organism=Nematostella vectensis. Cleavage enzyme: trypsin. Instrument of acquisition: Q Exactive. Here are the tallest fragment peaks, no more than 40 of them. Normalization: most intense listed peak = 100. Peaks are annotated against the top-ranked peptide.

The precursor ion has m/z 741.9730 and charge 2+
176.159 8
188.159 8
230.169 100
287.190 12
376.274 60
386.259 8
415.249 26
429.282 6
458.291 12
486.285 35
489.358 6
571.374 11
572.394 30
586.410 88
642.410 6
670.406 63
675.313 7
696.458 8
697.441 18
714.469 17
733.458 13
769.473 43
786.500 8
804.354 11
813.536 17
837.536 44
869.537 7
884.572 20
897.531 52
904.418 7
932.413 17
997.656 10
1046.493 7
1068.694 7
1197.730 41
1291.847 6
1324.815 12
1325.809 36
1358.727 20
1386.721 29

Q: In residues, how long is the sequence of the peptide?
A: Length: 10 residues.

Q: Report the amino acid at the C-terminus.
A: K = lysine.

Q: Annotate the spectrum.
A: 376.274 -> y_1, 489.358 -> y_2, 586.410 -> y_3, 714.469 -> y_4, 813.536 -> y_5, 884.572 -> y_6, 997.656 -> y_7, 1068.694 -> y_8, 287.190 -> b_1, 415.249 -> b_2, 486.285 -> b_3, 670.406 -> b_5, 769.473 -> b_6, 897.531 -> b_7, 696.458 -> y_4-H2O, 697.441 -> y_4-NH3, 458.291 -> a_3, 642.410 -> a_5, 869.537 -> a_7, 733.458 -> p-NH3(2+), 230.169 -> whole tag

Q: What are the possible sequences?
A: [TMT6plex]-GQALAVQPLK[TMT6plex]
Match probability: 0.99
Next best: none found

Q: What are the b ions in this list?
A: b1, b2, b3, b5, b6 and b7.